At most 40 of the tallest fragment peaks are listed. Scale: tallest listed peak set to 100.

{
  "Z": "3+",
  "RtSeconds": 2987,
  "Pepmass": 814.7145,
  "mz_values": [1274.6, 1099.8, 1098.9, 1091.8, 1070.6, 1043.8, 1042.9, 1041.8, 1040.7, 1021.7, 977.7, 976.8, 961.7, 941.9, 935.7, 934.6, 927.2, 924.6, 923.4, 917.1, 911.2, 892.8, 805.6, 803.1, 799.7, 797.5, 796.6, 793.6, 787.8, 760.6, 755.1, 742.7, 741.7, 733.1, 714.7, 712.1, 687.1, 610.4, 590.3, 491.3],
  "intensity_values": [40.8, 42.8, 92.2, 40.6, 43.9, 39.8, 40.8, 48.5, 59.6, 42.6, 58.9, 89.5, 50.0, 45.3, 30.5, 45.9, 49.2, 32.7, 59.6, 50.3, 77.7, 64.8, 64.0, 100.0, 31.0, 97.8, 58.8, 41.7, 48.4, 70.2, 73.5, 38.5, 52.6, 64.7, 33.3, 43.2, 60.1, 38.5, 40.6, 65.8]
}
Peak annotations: 491.3 = y4; 590.3 = y5; 923.4 = y8; 1070.6 = y9; 1274.6 = y11; 755.1 = y13++; 917.1 = y17++; 610.4 = b6; 934.6 = b10; 1021.7 = b11; 687.1 = b14++; 760.6 = b15++; 927.2 = b18++; 976.8 = b19++; 1040.7 = b20++; 924.6 = y8 iso1; 935.7 = b10 iso1
Call: ARGPNNPGGISFGFM[Oxidation]SDMVQTSR
Confidence: probable
Modifications: oxidation on M15
Elemental formula: C102H160N32O34S2
Monoisotopic mass: 2441.1216 Da
Precursor mass error: +0.0 ppm
Share of listed intensity explained: 41%
Stretches of unproven order: A1-N6, P7-I10, G13-F14, S16-M18, T21-R23

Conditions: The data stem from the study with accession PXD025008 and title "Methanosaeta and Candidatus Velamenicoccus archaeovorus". Conditions of this sample: run type: fraction series; organism: Methanosaeta and Candidatus Velamenicoccus archaeovorus (enrichment culture); material: cells; medium: methanogenic medium with limonene as carbon source; fraction: gel slice 10. The proteins were cleaved with trypsin. Setup: LTQ Orbitrap Velos, CID. MS2 resolution: low (0.5 m/z tolerance).